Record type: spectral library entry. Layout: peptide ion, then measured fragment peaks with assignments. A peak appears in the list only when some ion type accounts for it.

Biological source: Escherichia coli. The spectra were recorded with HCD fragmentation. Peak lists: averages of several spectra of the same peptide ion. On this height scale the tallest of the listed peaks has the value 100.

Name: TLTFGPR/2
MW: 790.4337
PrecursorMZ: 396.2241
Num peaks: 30
70.066 23 Imm-P
74.061 14 a1
86.097 57 Imm-L/I
112.087 2 Imm-R-NH3
120.081 19 Imm-F
127.087 1 int. GP-CO
155.081 1 int. GP
158.092 4 y1-NH3
175.119 11 y1
187.144 100 a2
197.128 2 b2-H2O
215.139 21 b2
221.128 7 int. TF-CO
231.113 2 int. TF-H2O
238.634 1 y4++
249.123 2 int. TF
255.145 4 y2-NH3
272.172 3 y2
280.153 2 y5-H2O++
298.176 2 b3-H2O
312.166 8 y3-NH3
316.186 2 b3
329.193 15 y3
336.695 4 y6-H2O++
387.219 4 precursor-H2O++
459.235 2 y4-NH3
476.262 17 y4
560.284 1 y5-NH3
577.309 54 y5
690.393 2 y6
Conf.: 99%

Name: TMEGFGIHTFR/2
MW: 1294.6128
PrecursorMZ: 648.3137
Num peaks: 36
102.055 10 Imm-E
104.053 13 Imm-M
110.072 39 Imm-H
120.081 42 Imm-F
143.118 9 int. GI-CO
171.113 7 int. GI
175.119 34 y1
187.072 6 int. EG
233.095 59 b2
239.114 4 int. HT
261.090 10 int. ME
262.119 3 int. GFG
318.112 5 int. MEG
322.187 13 y2
344.127 4 b3-H2O
362.138 8 b3
365.704 7 y6++
419.159 6 b4
423.234 25 y3
439.238 8 y7++
467.749 16 y8++
523.265 21 y9-H2O++
532.270 18 y9++
542.282 4 y4-H2O
543.269 5 y4-NH3
560.294 51 y4
597.790 11 y10++
605.238 4 b6-H2O
639.308 8 precursor-H2O++
730.399 64 y6
877.468 22 y7
917.463 4 y8-NH3
934.490 79 y8
1045.521 13 y9-H2O
1063.532 100 y9
1194.568 4 y10
Conf.: 99%

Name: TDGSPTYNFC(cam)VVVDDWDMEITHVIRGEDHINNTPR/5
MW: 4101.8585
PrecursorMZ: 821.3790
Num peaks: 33
102.056 8 Imm-E
120.081 100 Imm-F
133.044 9 Imm-C(cam)
136.076 14 Imm-Y
159.092 34 Imm-W
175.120 10 y1
189.088 5 a2
217.083 15 b2
286.140 6 int. SPT
359.176 5 int. C(cam)VV
361.136 7 b4
532.168 5 int. DDWD
601.306 5 y5
711.364 9 y12++
714.390 6 y6
749.705 5 y19+++
811.731 6 y20+++
829.433 9 y14++
850.074 6 y21+++
851.453 15 y7
879.956 15 y15++
880.455 21 y15++ iso1
888.416 12 y22+++
921.441 12 y23+++
936.501 12 y16++
954.466 6 y24+++
1001.020 11 y17++
1066.540 13 y18++
1124.054 15 y19++
1217.092 6 y20++
1217.598 9 y20++ iso1
1332.123 8 y22++
1381.653 5 y23++
Conf.: 99%

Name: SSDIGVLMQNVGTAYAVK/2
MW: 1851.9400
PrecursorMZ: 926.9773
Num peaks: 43
129.102 48 y1-H2O
130.087 26 y1-NH3
136.076 34 Imm-Y
147.077 13 a2
147.113 46 y1
157.061 27 b2-H2O
175.071 12 b2
185.165 17 int. VL-CO
201.124 50 int. DI-CO
212.103 18 int. GTA-H2O
213.160 12 int. VL
229.118 22 int. DI
229.155 17 y2-NH3
230.114 24 int. GTA
243.109 31 int. QN
246.182 25 y2
272.088 70 b3-H2O
286.141 23 int. DIG
290.098 100 b3
317.219 32 y3
375.188 20 a4
385.211 14 int. DIGV
403.182 17 b4
432.211 15 a5
442.192 33 b5-H2O
460.204 43 b5
473.224 73 int. MQNV
480.282 37 y4
531.278 21 a6
541.263 33 b6-H2O
551.320 24 y5
559.273 46 b6
652.366 17 y6
654.348 16 b7-H2O
672.356 18 b7
709.390 74 y7
808.459 28 y8
922.500 44 y9
1033.534 32 y10-NH3
1050.557 47 y10
1181.601 89 y11
1294.684 94 y12
1450.777 44 y14
Conf.: 99%

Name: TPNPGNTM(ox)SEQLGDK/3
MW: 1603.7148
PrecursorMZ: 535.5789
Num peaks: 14
129.102 100 y1-H2O
130.086 43 y1-NH3
147.113 73 y1
171.113 23 a2
199.107 27 b2
319.162 32 y3
432.244 31 y4
543.280 15 y5-NH3
560.304 20 y5
581.270 16 b6
664.303 32 b7-H2O
682.318 19 b7
689.347 13 y6
776.379 64 y7
Conf.: 99%